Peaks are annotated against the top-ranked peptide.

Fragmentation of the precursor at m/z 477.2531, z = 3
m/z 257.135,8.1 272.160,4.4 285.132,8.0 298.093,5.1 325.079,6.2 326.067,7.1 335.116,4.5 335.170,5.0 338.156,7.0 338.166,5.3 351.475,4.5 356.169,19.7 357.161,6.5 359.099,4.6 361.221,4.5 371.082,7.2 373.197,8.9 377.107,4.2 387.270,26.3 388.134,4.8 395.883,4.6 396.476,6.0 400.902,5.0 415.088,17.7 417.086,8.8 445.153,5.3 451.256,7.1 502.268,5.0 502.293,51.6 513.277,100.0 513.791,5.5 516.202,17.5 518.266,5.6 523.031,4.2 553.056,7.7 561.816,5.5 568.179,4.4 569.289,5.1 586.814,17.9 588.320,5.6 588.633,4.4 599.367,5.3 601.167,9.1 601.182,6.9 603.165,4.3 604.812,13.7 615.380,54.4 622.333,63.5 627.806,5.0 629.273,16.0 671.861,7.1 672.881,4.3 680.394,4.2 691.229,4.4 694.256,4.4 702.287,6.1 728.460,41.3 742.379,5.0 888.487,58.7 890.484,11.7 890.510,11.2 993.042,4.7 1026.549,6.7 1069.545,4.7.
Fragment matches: 387.270 y3; 502.293 y4; 615.380 y5; 728.460 y6; 888.487 y7; 513.277 y8++; 586.814 y9++; 622.333 y10++; 671.861 y11++; 702.287 b6; 285.132 internal FH; 298.093 internal HC[+57.0215]; 356.169 internal AFH
Leading candidate: SVAFHC[+57.0215]LLDLVR
Chance of being right: 99%
Precursor error: -12.1 ppm | Explained intensity: 58% | Bonds covered: 9 of 11 | Neutral mass: 1428.737 Da | Stretches of unproven order: L10-R12

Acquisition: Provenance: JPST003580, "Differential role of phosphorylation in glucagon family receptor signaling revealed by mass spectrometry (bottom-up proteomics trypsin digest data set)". Species sampled: Homo sapiens. Sample conditions: strain: FreeStyle 293-F; material: cells; treatment: vehicle (DMSO); time: 10 min. Proteolysis: trypsin.